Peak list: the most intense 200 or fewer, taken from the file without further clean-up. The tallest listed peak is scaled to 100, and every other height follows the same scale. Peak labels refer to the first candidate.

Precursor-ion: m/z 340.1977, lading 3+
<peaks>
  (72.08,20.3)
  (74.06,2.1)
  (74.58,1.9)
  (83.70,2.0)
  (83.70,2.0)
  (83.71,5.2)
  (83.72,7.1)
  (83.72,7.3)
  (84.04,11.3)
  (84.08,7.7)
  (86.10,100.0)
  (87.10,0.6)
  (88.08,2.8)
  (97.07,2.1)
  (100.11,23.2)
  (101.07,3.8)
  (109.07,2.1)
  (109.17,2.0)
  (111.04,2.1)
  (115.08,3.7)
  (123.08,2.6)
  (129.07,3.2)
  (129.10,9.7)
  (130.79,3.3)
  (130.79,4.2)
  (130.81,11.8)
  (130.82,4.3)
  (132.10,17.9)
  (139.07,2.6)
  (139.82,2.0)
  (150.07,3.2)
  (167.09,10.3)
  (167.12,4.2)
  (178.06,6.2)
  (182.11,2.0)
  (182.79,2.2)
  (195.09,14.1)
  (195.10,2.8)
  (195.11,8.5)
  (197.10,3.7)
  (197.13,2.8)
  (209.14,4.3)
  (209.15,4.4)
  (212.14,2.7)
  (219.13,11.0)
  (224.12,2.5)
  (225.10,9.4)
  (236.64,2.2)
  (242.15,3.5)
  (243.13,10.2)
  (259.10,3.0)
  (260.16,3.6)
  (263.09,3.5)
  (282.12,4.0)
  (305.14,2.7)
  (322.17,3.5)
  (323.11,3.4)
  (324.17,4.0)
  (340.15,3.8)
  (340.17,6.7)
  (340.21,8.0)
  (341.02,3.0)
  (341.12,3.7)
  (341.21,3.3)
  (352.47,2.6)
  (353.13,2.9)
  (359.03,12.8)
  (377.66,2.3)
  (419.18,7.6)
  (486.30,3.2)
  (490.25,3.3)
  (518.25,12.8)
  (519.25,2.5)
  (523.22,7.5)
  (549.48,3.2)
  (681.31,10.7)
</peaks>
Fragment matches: 132.10 -> y1, 260.16 -> y2, 195.09 -> b2, 282.12 -> b3, 419.18 -> b4, 518.25 -> b5, 242.15 -> y2-H2O, 243.13 -> y2-NH3, 167.09 -> a2, 490.25 -> a5, 197.10 -> int. HS-CO, 225.10 -> int. HS, 324.17 -> int. SHV, 72.08 -> V immonium, 84.04 -> Q-NH3 immonium, 84.08 -> K-NH3 immonium, 86.10 -> L/I immonium, 101.07 -> Q immonium, 87.10 -> L/I immonium isotope, 519.25 -> b5 isotope
First choice: GHSHVKLQL [almost certain]
Molecular formula: C45H75N15O12
Calculated mass: 1017.5720 Da
Precursor error: -0.7 ppm
Matched intensity: 49%
Cleavages seen: 6 of 8
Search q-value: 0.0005
From protein: Armadillo repeat-containing protein 8 (ARMC8, Q8IUR7)
Position in protein: 608-616
Species: Homo sapiens
Precursor neutral mass: 1017.571 Da

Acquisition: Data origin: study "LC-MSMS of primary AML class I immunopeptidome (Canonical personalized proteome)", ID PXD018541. The sample analysed here came from Homo sapiens. Experimental condition: material: leukemic blasts; clinical group: acute myeloid leukemia; extract: MHC class I peptides. The analysis was done without digesting the sample with a protease. Acquired on Q Exactive HF.